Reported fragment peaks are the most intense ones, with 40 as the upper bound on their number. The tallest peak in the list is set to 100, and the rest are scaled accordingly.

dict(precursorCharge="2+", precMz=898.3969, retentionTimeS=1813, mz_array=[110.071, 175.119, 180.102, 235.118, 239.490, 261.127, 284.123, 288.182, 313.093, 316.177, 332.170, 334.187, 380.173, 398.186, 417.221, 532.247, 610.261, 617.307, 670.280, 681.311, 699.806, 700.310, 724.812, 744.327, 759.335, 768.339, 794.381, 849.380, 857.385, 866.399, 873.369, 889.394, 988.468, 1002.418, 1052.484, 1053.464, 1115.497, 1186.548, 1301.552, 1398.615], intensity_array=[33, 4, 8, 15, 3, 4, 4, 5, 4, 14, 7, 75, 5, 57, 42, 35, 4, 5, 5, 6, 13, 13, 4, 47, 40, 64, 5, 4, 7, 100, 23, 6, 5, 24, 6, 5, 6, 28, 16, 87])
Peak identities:
imm H: 110.071
y1: 175.119
internal HP: 235.118
b2: 261.127
internal PDA: 284.123
b3-CH4SO: 334.187
b3-H2O: 380.173
b3: 398.186
y3: 417.221
y4: 532.247
b5: 610.261
b6-CH4SO: 617.307
y12++: 699.806
y12++ 13C: 700.310
y6: 744.327
y13-H2O++: 759.335
y13++: 768.339
b7: 794.381
parent-CH4SO++: 866.399
y7: 873.369
parent-H2O++: 889.394
b9-CH4SO: 988.468
y8: 1002.418
b9: 1052.484
y9: 1115.497
y11: 1301.552
y12: 1398.615
Assignment: LM(+15.99)HPDALEEPDDQNR (0.99)
Modifications: oxidation on M2
Formula: C73H114N22O29S
Theoretical neutral mass: 1794.7843 Da
Mass error: -2.8 ppm
Cleavages seen: 11 of 14
Species: Homo sapiens
Observed mass: 1794.779 Da
Residues the ladder does not order: L1-M2, P10-D11, Q13-N14

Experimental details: The biological source of the sample is Homo sapiens. Fragmentation method: HCD.